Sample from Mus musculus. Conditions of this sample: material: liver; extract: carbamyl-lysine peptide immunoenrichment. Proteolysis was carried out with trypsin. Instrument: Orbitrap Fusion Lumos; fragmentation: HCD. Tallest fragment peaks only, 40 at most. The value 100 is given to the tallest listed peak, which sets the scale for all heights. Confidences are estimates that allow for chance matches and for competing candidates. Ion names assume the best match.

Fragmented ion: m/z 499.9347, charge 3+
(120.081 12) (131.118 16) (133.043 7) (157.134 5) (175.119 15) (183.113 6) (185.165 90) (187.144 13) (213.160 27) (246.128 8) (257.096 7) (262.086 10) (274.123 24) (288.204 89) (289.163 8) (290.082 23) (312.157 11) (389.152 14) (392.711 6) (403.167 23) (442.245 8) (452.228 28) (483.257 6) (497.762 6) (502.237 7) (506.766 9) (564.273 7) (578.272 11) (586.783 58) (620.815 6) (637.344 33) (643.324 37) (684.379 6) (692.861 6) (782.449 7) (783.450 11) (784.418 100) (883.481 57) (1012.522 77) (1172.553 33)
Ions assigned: y1 +R at 175.119 | y2 +N at 289.163 | y3 +Y at 452.228 | y4 +K(+57.02) at 637.344 | y5 +F at 784.418 | y5(2+) at 392.711 | y6 +V at 883.481 | y6(2+) at 442.245 | y7 +E at 1012.522 | y7(2+) at 506.766 | y8 +C(+57.02) at 1172.553 | y8(2+) at 586.783 | y9(2+) +L at 643.324 | y10(2+) +V at 692.861 | b2 +LV at 213.160 | y7-H2O(2+) at 497.762 | y8-NH3(2+) at 578.272 | a2 at 185.165 | int. LC(+57.02)-CO at 246.128 | int. C(+57.02)E-CO at 262.086 | int. LC(+57.02) at 274.123 | int. C(+57.02)E at 290.082 | int. C(+57.02)EV at 389.152 | int. LC(+57.02)E at 403.167 | int. VLC(+57.02)E at 502.237 | imm(F) at 120.081 | imm(C(cam)) at 133.043
Possible peptides: {"LVLC(+57.02)EVFK(+57.02)YNR": "90%"}
Modifications: carbamidomethylation on C4 and carbamidomethylation on K8; Formula: C68H108N18O18S; Mass error: +0.9 ppm; Bond coverage: 10 of 10; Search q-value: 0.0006